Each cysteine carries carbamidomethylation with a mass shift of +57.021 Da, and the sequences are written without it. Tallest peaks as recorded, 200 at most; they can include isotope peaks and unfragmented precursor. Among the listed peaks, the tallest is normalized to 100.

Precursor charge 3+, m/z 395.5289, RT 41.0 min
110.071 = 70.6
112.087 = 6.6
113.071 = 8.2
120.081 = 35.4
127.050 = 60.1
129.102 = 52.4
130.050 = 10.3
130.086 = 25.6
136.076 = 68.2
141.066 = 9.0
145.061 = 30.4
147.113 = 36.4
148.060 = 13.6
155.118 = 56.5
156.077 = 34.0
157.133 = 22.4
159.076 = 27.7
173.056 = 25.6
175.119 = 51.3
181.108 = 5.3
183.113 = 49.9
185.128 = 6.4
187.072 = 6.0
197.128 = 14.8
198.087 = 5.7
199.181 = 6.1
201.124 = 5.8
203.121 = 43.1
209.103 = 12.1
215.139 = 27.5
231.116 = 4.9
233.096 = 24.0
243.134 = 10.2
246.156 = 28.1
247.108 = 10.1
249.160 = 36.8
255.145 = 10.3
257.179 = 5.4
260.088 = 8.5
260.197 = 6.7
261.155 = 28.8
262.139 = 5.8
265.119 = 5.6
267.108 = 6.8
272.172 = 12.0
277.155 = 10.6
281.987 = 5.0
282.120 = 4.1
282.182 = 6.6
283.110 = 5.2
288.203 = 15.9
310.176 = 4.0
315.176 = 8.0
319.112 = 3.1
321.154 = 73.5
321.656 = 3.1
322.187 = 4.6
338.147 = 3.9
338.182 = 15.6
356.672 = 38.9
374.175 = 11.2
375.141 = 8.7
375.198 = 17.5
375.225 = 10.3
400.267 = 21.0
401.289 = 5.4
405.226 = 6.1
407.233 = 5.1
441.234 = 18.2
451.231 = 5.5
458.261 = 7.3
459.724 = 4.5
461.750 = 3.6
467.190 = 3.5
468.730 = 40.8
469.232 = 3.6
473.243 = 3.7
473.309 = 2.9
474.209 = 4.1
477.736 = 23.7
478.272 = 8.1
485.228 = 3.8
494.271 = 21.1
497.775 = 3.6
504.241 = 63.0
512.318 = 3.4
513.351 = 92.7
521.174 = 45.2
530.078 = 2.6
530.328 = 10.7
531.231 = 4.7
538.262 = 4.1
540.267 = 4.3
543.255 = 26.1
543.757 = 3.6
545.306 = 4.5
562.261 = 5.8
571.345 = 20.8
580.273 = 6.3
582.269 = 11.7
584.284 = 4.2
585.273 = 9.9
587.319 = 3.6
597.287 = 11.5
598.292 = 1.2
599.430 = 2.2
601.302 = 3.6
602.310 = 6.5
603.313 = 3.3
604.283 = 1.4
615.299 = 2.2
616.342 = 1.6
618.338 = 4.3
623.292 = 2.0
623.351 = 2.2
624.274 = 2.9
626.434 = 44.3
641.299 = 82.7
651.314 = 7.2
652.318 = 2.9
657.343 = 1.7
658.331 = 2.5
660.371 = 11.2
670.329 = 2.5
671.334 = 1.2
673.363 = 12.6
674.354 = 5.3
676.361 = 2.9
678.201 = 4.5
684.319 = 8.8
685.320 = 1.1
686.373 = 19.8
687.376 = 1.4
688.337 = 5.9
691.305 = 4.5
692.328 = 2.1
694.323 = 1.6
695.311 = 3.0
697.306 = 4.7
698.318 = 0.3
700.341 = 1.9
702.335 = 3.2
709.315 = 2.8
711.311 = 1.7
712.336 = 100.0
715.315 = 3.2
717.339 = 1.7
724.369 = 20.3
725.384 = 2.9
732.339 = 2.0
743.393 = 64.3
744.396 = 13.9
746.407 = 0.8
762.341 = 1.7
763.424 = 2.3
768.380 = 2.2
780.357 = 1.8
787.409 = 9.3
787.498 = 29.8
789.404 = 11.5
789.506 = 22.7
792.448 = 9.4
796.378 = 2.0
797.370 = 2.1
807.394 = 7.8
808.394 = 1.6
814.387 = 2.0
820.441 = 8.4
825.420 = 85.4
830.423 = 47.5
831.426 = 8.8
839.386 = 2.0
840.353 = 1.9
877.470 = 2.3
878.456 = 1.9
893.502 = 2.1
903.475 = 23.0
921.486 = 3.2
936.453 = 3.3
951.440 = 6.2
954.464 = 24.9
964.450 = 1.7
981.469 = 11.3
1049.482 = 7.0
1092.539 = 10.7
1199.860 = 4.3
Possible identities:
  VMELAHEEAR (secure)
PTMs: none | Molecular formula: C49H81N15O17S | Calculated mass: 1183.5656 Da | Mass error: -0.6 ppm | Share of listed intensity explained: 31% | Bonds covered: 9 of 9 | Measured neutral mass: 1183.565 Da
Assigned peaks: H immonium at 110.071, R-NH3 immonium at 112.087, y1 at 175.119, a2 at 203.121, b2 at 231.116, y2 at 246.156, y5^2 at 321.154, y5^2 13C at 321.656, LAH internal at 322.187, AHE internal at 338.147, y6^2 at 356.672, MEL internal at 374.175, y3 at 375.198, ELAH internal at 451.231, AHEE internal at 467.190, y8-H2O^2 at 468.730, y8-H2O^2 13C at 469.232, b4 at 473.243, y8^2 at 477.736, y4 at 504.241, y9^2 at 543.255, y9^2 13C at 543.757, y5-H2O at 623.292, y5-NH3 at 624.274, y5 at 641.299, y6-H2O at 694.323, y6-NH3 at 695.311, y6 at 712.336, y7 at 825.420, y8-H2O at 936.453, y8 at 954.464

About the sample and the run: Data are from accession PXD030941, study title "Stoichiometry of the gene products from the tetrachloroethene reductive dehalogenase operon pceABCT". Digest: trypsin. The peptides were measured on Orbitrap Exploris 480.